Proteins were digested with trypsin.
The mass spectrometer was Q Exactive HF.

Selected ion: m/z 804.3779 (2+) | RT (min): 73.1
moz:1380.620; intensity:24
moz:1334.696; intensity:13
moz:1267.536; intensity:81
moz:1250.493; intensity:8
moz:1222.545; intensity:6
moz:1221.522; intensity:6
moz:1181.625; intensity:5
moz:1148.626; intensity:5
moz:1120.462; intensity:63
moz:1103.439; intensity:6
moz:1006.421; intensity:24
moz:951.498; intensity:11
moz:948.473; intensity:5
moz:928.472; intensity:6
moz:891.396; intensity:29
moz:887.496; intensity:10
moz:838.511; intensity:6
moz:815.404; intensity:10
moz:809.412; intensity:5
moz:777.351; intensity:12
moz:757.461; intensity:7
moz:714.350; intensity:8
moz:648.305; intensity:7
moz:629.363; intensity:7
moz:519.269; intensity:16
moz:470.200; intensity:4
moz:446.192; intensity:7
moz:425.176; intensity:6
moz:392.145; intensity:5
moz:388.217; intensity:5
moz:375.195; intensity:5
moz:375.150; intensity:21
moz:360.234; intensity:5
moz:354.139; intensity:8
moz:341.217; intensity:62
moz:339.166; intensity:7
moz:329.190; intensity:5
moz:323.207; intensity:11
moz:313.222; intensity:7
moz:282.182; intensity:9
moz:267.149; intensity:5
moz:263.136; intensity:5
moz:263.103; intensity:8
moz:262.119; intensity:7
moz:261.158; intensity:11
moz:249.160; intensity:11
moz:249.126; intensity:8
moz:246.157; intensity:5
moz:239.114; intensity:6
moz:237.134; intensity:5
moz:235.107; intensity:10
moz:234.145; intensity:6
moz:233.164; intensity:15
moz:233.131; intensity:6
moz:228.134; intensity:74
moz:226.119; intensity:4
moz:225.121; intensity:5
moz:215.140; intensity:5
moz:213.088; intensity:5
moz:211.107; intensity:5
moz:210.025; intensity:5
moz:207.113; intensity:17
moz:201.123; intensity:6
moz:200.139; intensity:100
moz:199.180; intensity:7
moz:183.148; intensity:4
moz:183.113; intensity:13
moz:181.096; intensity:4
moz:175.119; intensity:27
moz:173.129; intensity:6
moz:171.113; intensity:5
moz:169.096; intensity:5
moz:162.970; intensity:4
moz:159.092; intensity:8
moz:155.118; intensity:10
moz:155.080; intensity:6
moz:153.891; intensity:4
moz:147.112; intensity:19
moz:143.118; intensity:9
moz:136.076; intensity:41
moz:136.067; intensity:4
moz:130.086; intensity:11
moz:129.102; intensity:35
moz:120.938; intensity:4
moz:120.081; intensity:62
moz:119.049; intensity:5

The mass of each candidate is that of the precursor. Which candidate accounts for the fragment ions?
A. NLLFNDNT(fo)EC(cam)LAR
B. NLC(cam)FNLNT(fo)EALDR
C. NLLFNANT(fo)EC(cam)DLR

A - NLLFNDNT(fo)EC(cam)LAR. Matches (b and y ions) = 12 for A, 3 for B and 7 for C.

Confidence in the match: fairly confident
Peak identities: 120.08 (imm. F) | 175.12 (y1) | 200.14 (a2) | 211.11 (b2-NH3) | 228.13 (b2) | 233.16 (int. LF-CO) | 246.16 (y2) | 261.16 (int. LF) | 262.12 (int. FN) | 313.22 (a3) | 323.21 (b3-H2O) | 341.22 (b3) | 519.27 (y4) | 648.31 (y5) | 777.35 (y6) | 891.40 (y7) | 1006.42 (y8) | 1103.44 (y9-NH3) | 1120.46 (y9) | 1250.49 (y10-NH3) | 1267.54 (y10) | 1380.62 (y11)